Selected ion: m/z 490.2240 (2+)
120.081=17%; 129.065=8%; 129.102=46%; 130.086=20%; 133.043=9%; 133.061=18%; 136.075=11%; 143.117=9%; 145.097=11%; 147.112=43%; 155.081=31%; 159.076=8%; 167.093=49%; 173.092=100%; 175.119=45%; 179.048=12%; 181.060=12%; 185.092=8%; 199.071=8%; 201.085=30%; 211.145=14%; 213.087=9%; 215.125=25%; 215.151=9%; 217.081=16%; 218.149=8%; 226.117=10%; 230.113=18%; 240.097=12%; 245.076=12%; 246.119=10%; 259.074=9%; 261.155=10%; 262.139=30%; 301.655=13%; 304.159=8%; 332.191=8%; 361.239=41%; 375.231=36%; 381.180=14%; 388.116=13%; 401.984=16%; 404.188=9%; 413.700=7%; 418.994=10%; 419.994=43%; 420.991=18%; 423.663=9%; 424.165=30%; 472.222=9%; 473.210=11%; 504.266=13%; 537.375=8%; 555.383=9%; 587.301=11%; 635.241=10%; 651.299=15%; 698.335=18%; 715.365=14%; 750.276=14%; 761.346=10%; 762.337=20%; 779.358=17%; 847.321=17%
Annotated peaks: y1 +K = 147.112; y2 +D = 262.139; y4 +EL = 504.266; y5 +M[Oxidation] = 651.299; y6 +Q = 779.358; b2 +AE = 201.085; y1-18 = 129.102; y1-17 = 130.086; y5-64 = 587.301; y6-64 = 715.365; y6-18 = 761.346; y6-17 = 762.337; y6-18^2 = 381.180; a2 = 173.092
Interpretation: AEQM[Oxidation]ELDK
Match probability: 99%
Alternative assignments: none found
Molecular formula: C39H66N10O17S | Share of listed intensity explained: 33% | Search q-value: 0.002 | Observed mass: 978.433 Da

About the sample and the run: Source organism: Mus musculus. Sample details: material: prostate tissue small extracellular vesicles; extract: ultracentrifugation with iodixanol density cushion. The proteins were cleaved with trypsin. Recorded with HCD fragmentation (instrument: Q Exactive HF).